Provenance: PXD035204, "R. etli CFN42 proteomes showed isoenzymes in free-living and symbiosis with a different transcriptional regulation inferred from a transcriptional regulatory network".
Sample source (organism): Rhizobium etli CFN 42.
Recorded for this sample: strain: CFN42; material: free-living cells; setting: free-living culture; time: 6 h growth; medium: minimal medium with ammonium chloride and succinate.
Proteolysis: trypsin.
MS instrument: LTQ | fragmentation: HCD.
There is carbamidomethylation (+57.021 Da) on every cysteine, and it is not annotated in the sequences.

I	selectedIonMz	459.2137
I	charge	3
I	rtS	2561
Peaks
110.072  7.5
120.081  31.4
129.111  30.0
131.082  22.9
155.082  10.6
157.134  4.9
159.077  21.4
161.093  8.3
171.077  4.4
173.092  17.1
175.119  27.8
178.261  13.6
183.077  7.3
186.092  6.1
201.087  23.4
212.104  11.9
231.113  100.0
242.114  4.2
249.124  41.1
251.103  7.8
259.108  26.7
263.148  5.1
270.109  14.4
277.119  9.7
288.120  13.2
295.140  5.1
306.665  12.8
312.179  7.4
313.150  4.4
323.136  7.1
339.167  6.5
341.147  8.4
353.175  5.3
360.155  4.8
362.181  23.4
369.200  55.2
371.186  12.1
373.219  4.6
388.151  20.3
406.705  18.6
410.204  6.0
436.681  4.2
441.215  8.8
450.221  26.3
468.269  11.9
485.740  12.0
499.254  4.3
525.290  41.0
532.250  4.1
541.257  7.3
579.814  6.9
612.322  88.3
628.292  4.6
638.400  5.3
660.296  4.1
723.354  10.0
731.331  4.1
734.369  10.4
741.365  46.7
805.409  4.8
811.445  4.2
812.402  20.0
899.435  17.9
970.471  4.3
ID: EFEASAESGVGHR - 0.99
Modified residues: none
Theoretical neutral mass: 1374.6164 Da
Precursor mass error: +2.1 ppm
Backbone bonds with an ion: 11 of 12
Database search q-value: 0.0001
Source protein: Probable transcriptional regulator protein, GntR family (RHE_PD00082, Q8KL11)
Precursor neutral mass: 1374.619 Da
Assigned peaks:
H immonium: 110.07
F immonium: 120.08
AS-CO internal: 131.08
AS internal: 159.08
EA-CO internal: 173.09
y1+: 175.12
EA-H2O internal: 183.08
EA internal: 201.09
a2+: 249.12
b2-H2O+: 259.11
y5++: 263.15
EAS-H2O internal: 270.11
b2+: 277.12
EAS internal: 288.12
y6++: 306.67
y2+: 312.18
y7-H2O++: 362.18
y3+: 369.20
y7++: 371.19
b3-H2O+: 388.15
y8++: 406.71
y9-H2O++: 441.22
y9++: 450.22
y4+: 468.27
y10++: 485.74
y5+: 525.29
y11-H2O++: 541.26
y6+: 612.32
y7-H2O+: 723.35
y7+: 741.37
y8+: 812.40
y9+: 899.44
y10+: 970.47